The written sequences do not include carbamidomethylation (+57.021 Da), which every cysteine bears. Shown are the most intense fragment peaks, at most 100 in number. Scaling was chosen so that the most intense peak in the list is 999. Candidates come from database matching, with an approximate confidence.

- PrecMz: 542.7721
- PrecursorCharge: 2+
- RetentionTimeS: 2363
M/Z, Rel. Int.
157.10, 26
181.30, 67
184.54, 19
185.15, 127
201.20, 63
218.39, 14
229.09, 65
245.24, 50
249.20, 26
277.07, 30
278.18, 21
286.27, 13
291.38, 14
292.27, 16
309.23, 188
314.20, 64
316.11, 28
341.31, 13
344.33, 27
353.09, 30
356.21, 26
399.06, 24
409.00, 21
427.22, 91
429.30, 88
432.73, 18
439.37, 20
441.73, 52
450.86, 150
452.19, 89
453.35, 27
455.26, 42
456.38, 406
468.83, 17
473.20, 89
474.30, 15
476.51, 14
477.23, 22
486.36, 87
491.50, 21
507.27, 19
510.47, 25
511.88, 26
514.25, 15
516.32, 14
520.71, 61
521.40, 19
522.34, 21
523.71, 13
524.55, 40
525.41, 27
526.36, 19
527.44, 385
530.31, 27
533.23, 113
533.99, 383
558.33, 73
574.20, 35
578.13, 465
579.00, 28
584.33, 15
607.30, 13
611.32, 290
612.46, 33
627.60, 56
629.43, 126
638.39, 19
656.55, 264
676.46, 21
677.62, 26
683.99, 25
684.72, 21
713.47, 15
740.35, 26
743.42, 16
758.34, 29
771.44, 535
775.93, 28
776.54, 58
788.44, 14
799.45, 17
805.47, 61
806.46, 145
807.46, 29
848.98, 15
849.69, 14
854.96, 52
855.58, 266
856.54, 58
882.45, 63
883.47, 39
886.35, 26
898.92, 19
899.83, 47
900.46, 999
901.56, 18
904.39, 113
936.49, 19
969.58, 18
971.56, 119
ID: LAEDEAFQR(+6) [0.99]
Molecular formula: C40[13C]6H71N13O17 | Precursor mass error: +0.4 ppm | Cleavages seen: 8 of 8
Fragment annotation:
ion	m/z
y1	181.30
b2	185.15
y2	309.23
b3	314.20
b4	429.30
y7++	450.86
y3	456.38
y8++	486.36
y4-NH3	510.47
y4	527.44
a5	530.31
parent-H2O++	533.99
b5	558.33
b6-H2O	611.32
b6-H2O M+1	612.46
b6	629.43
y5	656.55
b7-H2O	758.34
y6	771.44
b7	776.54
y7-H2O	882.45
y7	900.46
y7 M+1	901.56
b8	904.39
y8	971.56

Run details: Species sampled: Mus musculus. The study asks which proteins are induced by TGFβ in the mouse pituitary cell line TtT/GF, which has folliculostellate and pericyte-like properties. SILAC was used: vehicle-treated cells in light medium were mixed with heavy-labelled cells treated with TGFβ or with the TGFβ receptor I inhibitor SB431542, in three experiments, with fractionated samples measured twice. Sample details: strain: TtT/GF; material: cultured cells; silac mix: vehicle (light) and SB431542 TGFβ receptor I inhibitor (heavy); fraction: fraction 3. Cleaved with trypsin. Data acquired on LTQ Orbitrap. Fragments were measured at unit resolution, so match them within 0.5 m/z.